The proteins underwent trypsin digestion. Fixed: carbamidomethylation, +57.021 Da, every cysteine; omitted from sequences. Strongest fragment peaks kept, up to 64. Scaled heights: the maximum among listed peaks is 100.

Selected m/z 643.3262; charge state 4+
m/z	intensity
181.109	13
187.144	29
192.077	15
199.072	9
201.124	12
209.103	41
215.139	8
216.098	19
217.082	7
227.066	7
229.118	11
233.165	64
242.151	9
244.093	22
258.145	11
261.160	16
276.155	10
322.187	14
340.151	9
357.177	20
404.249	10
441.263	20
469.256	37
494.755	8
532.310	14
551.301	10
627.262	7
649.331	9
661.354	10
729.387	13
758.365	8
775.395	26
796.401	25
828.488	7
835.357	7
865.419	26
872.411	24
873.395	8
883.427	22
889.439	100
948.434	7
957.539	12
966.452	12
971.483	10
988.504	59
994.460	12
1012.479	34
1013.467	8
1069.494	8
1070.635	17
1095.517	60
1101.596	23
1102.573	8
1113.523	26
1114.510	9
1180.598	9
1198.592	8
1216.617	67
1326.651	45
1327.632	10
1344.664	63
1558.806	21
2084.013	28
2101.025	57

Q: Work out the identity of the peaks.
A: 276.16 y2, 404.25 y3, 532.31 y4, 661.35 y5, 775.40 y6, 889.44 y7, 988.50 y8, 494.76 y8++, 1101.60 y9, 551.30 y9++, 1216.62 y10, 1344.66 y11, 729.39 y12++, 1558.81 y13, 261.16 b2, 469.26 b4, 796.40 b7, 883.43 b8, 1012.48 b9, 1113.52 b10, 258.15 y2-H2O, 758.37 y6-NH3, 872.41 y7-NH3, 971.48 y8-NH3, 1198.59 y10-H2O, 1326.65 y11-H2O, 1327.63 y11-NH3, 2084.01 y18-H2O, 865.42 b8-H2O, 994.46 b9-H2O, 1095.52 b10-H2O, 233.17 a2, 441.26 a4, 181.11 int. AH-CO, 187.14 int. TL-CO, 199.07 int. ES-H2O, 201.12 int. DL-CO, 209.10 int. AH, 215.14 int. TL, 216.10 int. QD-CO, 217.08 int. ES, 229.12 int. DL, 242.15 int. LQ, 244.09 int. QD, 322.19 int. LAH, 357.18 int. LQD

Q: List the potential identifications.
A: FLAHPTESETLQDLVNNEQKEK
Confidence: very high

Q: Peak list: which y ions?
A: y2, y3, y4, y5, y6, y7, y8, y9, y10, y11, y12 and y13.